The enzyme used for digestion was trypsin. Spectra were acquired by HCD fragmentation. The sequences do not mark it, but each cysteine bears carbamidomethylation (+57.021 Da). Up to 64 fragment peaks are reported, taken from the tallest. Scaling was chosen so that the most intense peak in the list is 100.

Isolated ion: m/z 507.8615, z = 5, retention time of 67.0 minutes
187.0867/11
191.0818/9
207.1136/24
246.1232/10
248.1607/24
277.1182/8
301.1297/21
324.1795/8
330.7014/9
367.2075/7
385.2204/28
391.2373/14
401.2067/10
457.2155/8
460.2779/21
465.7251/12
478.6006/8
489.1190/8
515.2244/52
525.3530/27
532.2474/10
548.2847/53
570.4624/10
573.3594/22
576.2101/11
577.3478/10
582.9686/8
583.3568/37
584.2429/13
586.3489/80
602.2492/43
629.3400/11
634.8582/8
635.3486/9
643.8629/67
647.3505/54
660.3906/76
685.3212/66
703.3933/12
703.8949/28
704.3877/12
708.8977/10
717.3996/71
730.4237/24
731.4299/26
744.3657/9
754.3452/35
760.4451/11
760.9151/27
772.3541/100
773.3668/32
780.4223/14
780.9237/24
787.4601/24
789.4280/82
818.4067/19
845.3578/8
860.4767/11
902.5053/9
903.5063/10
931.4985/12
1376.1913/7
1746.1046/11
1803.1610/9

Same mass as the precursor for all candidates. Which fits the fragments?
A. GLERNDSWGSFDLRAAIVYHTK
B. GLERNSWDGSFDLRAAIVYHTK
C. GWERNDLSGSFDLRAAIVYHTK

Best fit: A
For the b and y ions, the match counts are 16 for A, 14 for B and 14 for C.

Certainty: high
Annotated peaks: 248.16 -> y2, 301.13 -> YH internal, 324.18 -> y5 2+, 367.21 -> y3-H2O, 385.22 -> y3, 391.24 -> y10 3+, 478.60 -> y12 3+, 515.22 -> ERND internal, 548.28 -> y4, 577.35 -> y10-H2O 2+, 586.35 -> y10 2+, 629.34 -> y5-H2O, 634.86 -> y11-H2O 2+, 635.35 -> y11-NH3 2+, 643.86 -> y11 2+, 647.35 -> y5, 685.32 -> b6, 708.90 -> y12-NH3 2+, 717.40 -> y12 2+, 744.37 -> a7, 754.35 -> b7-H2O, 760.45 -> y6, 760.92 -> y13 2+, 772.35 -> b7, 780.42 -> y14-H2O 2+, 780.92 -> y14-NH3 2+, 789.43 -> y14 2+, 902.51 -> y8, 903.51 -> y8 iso1